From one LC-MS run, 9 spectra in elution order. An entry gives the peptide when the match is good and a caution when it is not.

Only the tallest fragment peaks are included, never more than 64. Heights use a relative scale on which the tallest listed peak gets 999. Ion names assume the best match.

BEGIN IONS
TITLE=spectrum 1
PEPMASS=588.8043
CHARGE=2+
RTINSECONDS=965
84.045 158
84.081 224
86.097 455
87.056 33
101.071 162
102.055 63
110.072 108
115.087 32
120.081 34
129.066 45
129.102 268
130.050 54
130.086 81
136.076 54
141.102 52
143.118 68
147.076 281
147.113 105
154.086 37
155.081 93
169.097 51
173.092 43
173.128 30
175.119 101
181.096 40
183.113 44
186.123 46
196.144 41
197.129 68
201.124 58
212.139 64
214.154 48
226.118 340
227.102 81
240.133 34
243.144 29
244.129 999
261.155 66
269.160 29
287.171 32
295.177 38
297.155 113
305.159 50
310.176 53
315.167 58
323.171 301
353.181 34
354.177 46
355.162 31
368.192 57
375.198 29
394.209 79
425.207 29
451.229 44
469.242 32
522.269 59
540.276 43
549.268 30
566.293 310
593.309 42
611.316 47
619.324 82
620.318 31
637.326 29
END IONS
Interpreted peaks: {"147.076": "y1", "469.242": "y4", "566.293": "y5", "637.326": "y6", "173.092": "b2", "244.129": "b3", "315.167": "b4", "540.276": "b7", "611.316": "b8", "129.066": "y1-H2O", "130.050": "y1-NH3", "227.102": "y2-NH3", "354.177": "y3-H2O", "355.162": "y3-NH3", "451.229": "y4-H2O", "549.268": "y5-NH3", "155.081": "b2-H2O", "226.118": "b3-H2O", "297.155": "b4-H2O", "394.209": "b5-H2O", "522.269": "b7-H2O", "593.309": "b8-H2O", "287.171": "a4", "141.102": "int AP-CO", "169.097": "int AP", "240.133": "int AAP", "323.171": "int PPQ", "84.045": "immonium Q-NH3", "101.071": "immonium Q"}
Sequence: ATAAPAGAPPQPQ
Match confidence: 0.99

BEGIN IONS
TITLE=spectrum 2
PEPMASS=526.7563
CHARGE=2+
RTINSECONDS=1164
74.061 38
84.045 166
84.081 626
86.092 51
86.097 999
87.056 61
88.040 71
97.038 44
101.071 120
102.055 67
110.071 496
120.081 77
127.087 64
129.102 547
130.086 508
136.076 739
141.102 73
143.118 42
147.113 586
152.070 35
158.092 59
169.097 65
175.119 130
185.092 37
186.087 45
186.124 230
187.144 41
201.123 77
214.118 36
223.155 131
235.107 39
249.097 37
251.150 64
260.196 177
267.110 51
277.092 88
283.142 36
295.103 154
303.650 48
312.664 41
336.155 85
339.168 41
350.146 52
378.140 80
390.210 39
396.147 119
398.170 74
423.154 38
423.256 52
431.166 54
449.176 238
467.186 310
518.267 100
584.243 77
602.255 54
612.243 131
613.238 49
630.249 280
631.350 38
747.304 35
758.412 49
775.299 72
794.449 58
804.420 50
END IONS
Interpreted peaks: {"147.113": "y1", "260.196": "y2", "423.256": "y3", "758.412": "y6", "295.103": "b2", "396.147": "b3", "467.186": "b4", "630.249": "b5", "129.102": "y1-H2O", "130.086": "y1-NH3", "277.092": "b2-H2O", "378.140": "b3-H2O", "449.176": "b4-H2O", "612.243": "b5-H2O", "775.299": "b6-H2O", "267.110": "a2", "602.255": "a5", "235.107": "int AY", "336.155": "int TAY", "398.170": "int AYY", "74.061": "immonium T", "84.045": "immonium E-H2O", "84.081": "immonium K-NH3", "86.097": "immonium L/I", "102.055": "immonium E", "110.071": "immonium H", "136.076": "immonium Y"}
Sequence: [Formyl]-EHTAYYIK
Match confidence: 0.65

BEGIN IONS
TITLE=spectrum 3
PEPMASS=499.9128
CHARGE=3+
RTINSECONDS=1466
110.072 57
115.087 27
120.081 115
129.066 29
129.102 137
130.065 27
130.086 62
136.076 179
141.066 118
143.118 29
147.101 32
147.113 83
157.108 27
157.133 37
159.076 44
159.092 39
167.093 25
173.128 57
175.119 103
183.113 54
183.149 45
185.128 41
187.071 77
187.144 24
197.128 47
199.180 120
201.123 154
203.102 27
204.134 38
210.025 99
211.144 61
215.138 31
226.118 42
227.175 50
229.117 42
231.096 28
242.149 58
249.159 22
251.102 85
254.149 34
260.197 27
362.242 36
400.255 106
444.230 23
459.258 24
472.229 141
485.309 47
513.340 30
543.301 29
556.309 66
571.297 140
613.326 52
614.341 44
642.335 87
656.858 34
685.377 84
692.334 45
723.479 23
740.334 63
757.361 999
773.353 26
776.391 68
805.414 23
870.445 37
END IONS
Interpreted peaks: {"147.113": "y1", "692.334": "y5", "805.414": "y6", "187.071": "b2", "129.102": "y1-H2O", "130.086": "y1-NH3", "159.076": "a2", "110.072": "immonium H", "136.076": "immonium Y"}
Sequence: ADLTEYLSTH[Carbamidomethyl]YK
Match confidence: 0.35

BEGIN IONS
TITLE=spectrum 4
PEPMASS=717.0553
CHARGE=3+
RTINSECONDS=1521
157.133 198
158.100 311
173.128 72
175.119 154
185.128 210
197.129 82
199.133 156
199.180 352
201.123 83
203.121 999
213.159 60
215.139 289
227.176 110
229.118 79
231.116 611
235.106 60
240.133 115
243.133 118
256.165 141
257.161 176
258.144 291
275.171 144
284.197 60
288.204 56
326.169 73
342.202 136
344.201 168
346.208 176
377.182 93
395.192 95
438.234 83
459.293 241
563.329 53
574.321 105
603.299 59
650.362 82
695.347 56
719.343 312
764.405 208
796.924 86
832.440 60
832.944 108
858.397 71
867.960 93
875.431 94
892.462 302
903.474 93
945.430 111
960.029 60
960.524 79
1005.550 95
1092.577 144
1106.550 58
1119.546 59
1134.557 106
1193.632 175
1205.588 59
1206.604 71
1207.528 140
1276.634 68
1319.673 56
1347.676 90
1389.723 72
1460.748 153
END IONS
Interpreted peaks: {"275.171": "y2", "346.208": "y3", "459.293": "y4", "574.321": "y5", "796.924": "y14++", "832.440": "y15++", "867.960": "y16++", "903.474": "y17++", "960.029": "y18++", "231.116": "b2", "344.201": "b3", "257.161": "y2-H2O", "258.144": "y2-NH3", "203.121": "a2", "256.165": "int LAA", "284.197": "int VLA", "342.202": "int LLD", "832.944": "y15++ M+1", "960.524": "y18++ M+1"}
Sequence: MVLAAAGGVEH[Carbamidomethyl]QQLLDLAQK
Match confidence: 0.25
Also possible: MVLAAAGGVE[Carbamidomethyl]HQQLLDLAQK [0.10]

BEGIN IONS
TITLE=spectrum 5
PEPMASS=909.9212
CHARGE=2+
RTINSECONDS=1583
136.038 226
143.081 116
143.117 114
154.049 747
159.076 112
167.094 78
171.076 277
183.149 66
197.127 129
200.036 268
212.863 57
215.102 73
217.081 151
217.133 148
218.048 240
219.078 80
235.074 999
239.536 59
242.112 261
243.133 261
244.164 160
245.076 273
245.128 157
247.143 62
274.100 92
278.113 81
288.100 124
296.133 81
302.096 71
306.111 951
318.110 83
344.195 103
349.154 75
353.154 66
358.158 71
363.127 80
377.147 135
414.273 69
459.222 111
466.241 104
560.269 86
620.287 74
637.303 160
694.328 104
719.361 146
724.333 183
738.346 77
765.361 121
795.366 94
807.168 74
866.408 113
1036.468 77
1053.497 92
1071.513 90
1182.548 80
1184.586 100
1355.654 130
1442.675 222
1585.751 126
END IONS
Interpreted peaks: {"719.361": "y6", "1071.513": "y9", "1184.586": "y10", "1355.654": "y12", "1442.675": "y13", "866.408": "y16++", "235.074": "b2", "306.111": "b3", "377.147": "b4", "243.133": "y2-H2O", "358.158": "y3-H2O", "1053.497": "y9-H2O", "171.076": "b2-CH4SO", "242.112": "b3-CH4SO", "288.100": "b3-H2O", "278.113": "a3", "349.154": "a4", "344.195": "int PFV", "353.154": "int GH[Carbamidomethyl]T", "459.222": "int PFVD", "466.241": "int LGH[Carbamidomethyl]T"}
Sequence: SM[Oxidation]AASGNLGH[Carbamidomethyl]TPFVDEL
Match confidence: 0.70

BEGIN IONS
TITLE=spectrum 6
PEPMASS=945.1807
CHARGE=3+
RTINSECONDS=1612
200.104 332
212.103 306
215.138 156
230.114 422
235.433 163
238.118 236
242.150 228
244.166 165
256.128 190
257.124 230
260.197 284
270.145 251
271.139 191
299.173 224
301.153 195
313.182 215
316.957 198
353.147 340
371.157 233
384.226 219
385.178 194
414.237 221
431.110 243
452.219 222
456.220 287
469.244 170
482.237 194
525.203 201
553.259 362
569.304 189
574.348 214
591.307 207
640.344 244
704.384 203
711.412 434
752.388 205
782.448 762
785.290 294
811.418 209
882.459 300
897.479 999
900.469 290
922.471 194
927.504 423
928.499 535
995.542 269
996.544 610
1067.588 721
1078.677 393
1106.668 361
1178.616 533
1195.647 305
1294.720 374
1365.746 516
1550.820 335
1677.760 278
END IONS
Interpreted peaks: {"260.197": "y2", "244.166": "y4++", "574.348": "y5", "711.412": "y6", "782.448": "y7", "897.479": "y8", "996.544": "y9", "1067.588": "y10", "1195.647": "y11", "1294.720": "y12", "1365.746": "y13", "1550.820": "y15", "230.114": "b2", "301.153": "b3", "900.469": "b9", "1178.616": "y11-NH3", "212.103": "b2-H2O", "371.157": "b4-NH3", "469.244": "b5-H2O", "811.418": "b8-H2O", "882.459": "b9-H2O", "995.542": "b10-H2O", "200.104": "int QA", "215.138": "int TL", "242.150": "int LQ", "257.124": "int NAA", "271.139": "int AAQ", "299.173": "int AVQ", "384.226": "int QAIA", "414.237": "int TLQA"}
Sequence: QTASVTLQAIAAQNAAVQAVN[Deamidated]AHSNILK
Match confidence: 0.99

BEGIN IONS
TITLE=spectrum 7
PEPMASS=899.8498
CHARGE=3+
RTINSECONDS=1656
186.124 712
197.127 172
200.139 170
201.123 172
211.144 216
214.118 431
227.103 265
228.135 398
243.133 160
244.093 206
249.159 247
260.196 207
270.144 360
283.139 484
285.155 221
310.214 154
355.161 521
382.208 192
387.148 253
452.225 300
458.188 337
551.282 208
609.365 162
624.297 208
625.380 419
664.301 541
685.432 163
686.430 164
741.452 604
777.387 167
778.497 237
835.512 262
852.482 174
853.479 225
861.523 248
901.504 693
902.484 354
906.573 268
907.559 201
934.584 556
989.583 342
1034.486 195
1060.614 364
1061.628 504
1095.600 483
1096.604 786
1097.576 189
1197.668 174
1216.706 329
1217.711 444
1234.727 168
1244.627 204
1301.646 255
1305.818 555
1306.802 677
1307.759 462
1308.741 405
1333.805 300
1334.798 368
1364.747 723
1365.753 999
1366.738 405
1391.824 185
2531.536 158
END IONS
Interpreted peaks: {"260.196": "y2", "741.452": "y6", "1095.600": "y9", "1364.747": "y12", "228.135": "b3", "285.155": "b4", "625.380": "b7", "835.512": "b9", "934.584": "b10", "1234.727": "b13", "1333.805": "b14", "852.482": "y7-NH3", "1216.706": "b13-H2O", "1217.711": "b13-NH3", "609.365": "b13-NH3++", "200.139": "a3", "270.144": "int PAT", "310.214": "int PLV", "355.161": "int PEQ", "551.282": "int PEQPV", "624.297": "int PATPEQ", "1334.798": "b14 M+1", "1365.753": "y12 M+1"}
Sequence: GVAGALRPLVQATVPATPEQPVLD[Carbamidomethyl]LK
Match confidence: 0.35

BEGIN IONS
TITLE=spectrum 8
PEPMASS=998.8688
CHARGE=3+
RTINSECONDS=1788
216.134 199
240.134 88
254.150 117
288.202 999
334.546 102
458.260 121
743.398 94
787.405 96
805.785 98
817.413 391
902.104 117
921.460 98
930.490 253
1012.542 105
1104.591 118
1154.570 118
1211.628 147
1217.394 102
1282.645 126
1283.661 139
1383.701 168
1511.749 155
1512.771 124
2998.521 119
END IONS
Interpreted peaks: {"288.202": "y2", "817.413": "y7", "930.490": "y8", "1211.628": "y10", "1282.645": "y11", "1383.701": "y12", "1511.749": "y13", "1012.542": "y18++", "1104.591": "y20++", "458.260": "b4", "787.405": "b7", "216.134": "int SK"}
Sequence: LSKEETVLATVQALQTASH[Carbamidomethyl]LSQQADLR
Match confidence: 0.40

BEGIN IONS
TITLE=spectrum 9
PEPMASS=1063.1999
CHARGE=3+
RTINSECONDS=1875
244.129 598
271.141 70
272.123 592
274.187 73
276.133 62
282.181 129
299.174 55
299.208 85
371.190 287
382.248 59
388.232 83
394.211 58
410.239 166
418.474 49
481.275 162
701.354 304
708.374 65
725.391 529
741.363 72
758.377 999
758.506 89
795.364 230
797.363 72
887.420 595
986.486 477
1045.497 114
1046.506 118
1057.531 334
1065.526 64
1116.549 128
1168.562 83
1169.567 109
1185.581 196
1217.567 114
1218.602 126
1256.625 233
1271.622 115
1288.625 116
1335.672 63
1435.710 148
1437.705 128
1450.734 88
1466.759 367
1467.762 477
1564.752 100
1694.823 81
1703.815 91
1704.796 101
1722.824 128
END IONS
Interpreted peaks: {"274.187": "y2", "388.232": "y3", "701.354": "y6", "758.377": "y7", "887.420": "y8", "986.486": "y9", "1057.531": "y10", "1185.581": "y11", "1256.625": "y12", "1466.759": "y14", "1335.672": "y25++", "272.123": "b2", "371.190": "b3", "795.364": "b6", "1045.497": "b8", "1116.549": "b9", "1288.625": "b11", "1435.710": "b12", "741.363": "y7-NH3", "1168.562": "y11-NH3", "1271.622": "b11-NH3", "1703.815": "b15-H2O", "1704.796": "b15-NH3", "244.129": "a2", "271.141": "int AQA", "276.133": "int FQ", "282.181": "int PLA", "410.239": "int PLAQ", "481.275": "int PLAQA", "1046.506": "b8 M+1", "1169.567": "y11-NH3 M+1", "1467.762": "y14 M+1"}
Sequence: D[Carbamidomethyl]VVFNYLHATAFQGTPLAQAVEGPSENVR
Match confidence: 0.45
Also possible: [Carbamidomethyl]-DVVFNYLHATAFQGTPLAQAVEGPSENVR [0.25]

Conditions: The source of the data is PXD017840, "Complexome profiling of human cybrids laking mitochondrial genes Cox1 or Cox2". Organism: Homo sapiens. Sample details: run type: fraction series; strain: 143B osteosarcoma-derived cybrid; genotype: lacking mitochondrial MT-CO2 (Cox2); extract: blue-native gel slice, in-gel tryptic digest; fraction: 31. The protease here was trypsin. Peptides were fragmented with HCD and the spectra were recorded on Q Exactive.